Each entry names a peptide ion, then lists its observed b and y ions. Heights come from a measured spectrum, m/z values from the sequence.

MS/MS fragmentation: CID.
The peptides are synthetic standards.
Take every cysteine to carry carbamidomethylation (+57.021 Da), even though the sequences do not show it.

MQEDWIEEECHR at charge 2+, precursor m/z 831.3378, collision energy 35
(260.106,7)[b2] (312.178,4)[y2] (389.149,6)[b3] (472.209,19)[y3] (486.714,4)[y7²⁺] (504.176,14)[b4] (579.753,9)[y8²⁺] (601.251,30)[y4] (637.267,8)[y9²⁺] (690.255,13)[b5]
(701.788,30)[y10²⁺] (730.294,42)[y5] (765.818,8)[y11²⁺] (803.339,14)[b6] (859.336,100)[y6] (932.382,7)[b7] (972.420,67)[y7] (1061.424,6)[b8] (1158.500,50)[y8] (1190.467,5)[b9]
(1273.527,23)[y9] (1350.498,2)[b10] (1402.569,27)[y10] (1487.557,7)[b11]

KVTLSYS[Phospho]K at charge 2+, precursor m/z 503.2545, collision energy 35
(147.113,8)[y1] (228.171,42)[b2] (265.171,1)[b5²⁺] (314.111,24)[y2] (329.218,21)[b3] (339.149,1)[y5²⁺] (346.703,6)[b6²⁺] (389.673,7)[y6²⁺] (430.202,26)[b7²⁺] (439.207,13)[y7²⁺]
(442.302,58)[b4] (477.174,37)[y3] (529.334,25)[b5] (564.207,62)[y4] (677.291,32)[y5] (692.398,28)[b6] (778.338,90)[y6] (859.396,17)[b7] (877.407,100)[y7]

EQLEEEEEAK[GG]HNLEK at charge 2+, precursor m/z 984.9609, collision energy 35
(276.155,1)[y2] (371.193,10)[b3] (389.239,16)[y3] (477.262,4)[y7²⁺] (500.235,3)[b4] (503.282,43)[y4] (606.304,3)[y9²⁺] (629.278,4)[b5] (640.341,100)[y5] (665.294,8)[b10²⁺]
(670.826,8)[y10²⁺] (733.823,1)[b11²⁺] (735.347,13)[y11²⁺] (758.320,14)[b6] (790.845,18)[b12²⁺] (799.868,29)[y12²⁺] (847.387,15)[b13²⁺] (856.410,97)[y13²⁺] (882.479,56)[y6] (887.363,11)[b7]
(911.908,63)[b14²⁺] (920.440,57)[y14²⁺] (953.516,97)[y7] (1016.405,14)[b8] (1082.559,44)[y8] (1087.443,15)[b9] (1211.601,44)[y9] (1329.580,17)[b10] (1340.644,47)[y10] (1466.639,18)[b11]
(1469.687,42)[y11] (1580.682,11)[b12] (1598.729,17)[y12] (1693.766,22)[b13] (1711.813,8)[y13] (1822.809,3)[b14]